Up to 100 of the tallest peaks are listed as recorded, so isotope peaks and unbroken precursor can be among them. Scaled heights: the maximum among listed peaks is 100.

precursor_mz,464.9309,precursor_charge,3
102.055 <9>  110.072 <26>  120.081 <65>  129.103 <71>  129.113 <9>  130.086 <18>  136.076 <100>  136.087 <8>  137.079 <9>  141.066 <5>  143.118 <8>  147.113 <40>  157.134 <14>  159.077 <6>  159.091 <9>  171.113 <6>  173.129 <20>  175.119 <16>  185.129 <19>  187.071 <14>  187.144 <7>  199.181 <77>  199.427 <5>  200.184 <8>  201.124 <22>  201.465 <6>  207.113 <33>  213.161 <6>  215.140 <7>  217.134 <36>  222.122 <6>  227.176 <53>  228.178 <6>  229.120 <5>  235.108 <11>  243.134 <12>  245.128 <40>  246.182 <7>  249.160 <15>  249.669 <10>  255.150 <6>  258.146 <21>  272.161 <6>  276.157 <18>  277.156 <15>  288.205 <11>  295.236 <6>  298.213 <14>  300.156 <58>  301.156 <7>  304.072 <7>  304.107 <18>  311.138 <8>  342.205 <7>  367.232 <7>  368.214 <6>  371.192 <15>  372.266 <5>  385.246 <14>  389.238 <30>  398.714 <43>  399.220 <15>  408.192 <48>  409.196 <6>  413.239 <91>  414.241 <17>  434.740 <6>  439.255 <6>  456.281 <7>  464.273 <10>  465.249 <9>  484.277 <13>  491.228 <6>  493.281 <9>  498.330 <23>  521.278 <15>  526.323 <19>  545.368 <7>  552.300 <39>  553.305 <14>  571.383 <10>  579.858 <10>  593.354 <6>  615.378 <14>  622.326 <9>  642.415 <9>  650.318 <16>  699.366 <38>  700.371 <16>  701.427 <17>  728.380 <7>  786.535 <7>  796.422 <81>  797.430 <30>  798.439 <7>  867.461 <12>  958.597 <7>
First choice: LIADIAPFYLEK, probability 99%
Formula: C68H105N13O18; Precursor error: +0.6 ppm; Explained intensity: 75%; Residues whose order the peaks leave open: none
Fragment annotation: y1 +K = 147.113, y2 +E = 276.157, y3 +L = 389.238, y4 +Y = 552.300, y5 +F = 699.366, y6 +P = 796.422, y6 2+ = 398.714, y7 +A = 867.461, b2 +LI = 227.176, b3 +A = 298.213, b4 +D = 413.239, b5 +I = 526.323, y1-H2O = 129.103, y1-NH3 = 130.086, y2-H2O = 258.146, a2 = 199.181, a4 = 385.246, a5 = 498.330, int(IA-CO) = 157.134, int(AD-CO) = 159.077, int(IA) = 185.129, int(AD) = 187.071, int(DI-CO) = 201.124, int(LE-CO) = 215.140, int(PF-CO) = 217.134, int(DI) = 229.120, int(LE) = 243.134, int(PF) = 245.128, int(YL-CO) = 249.160, int(YL) = 277.156, int(IAD) = 300.156, int(FY) = 311.138, int(ADIA) = 371.192, int(PFY) = 408.192, int(PFYL) = 521.278, int(PFYLE) = 650.318, imm E = 102.055, imm F = 120.081, imm Y = 136.076, imm Y isotope = 137.079, a2 isotope = 200.184, b2 isotope = 228.178, int(IAD) isotope = 301.156, y6 2+ isotope = 399.220, int(PFY) isotope = 409.196, b4 isotope = 414.241, y4 isotope = 553.305, y5 isotope = 700.371, y6 isotope = 797.430, y6 2nd isotope = 798.439

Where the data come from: Species sampled: Maribacter sp. MAR_2009_72. Digestion protease: trypsin. Acquisition details: instrument Q Exactive HF, fragmentation HCD.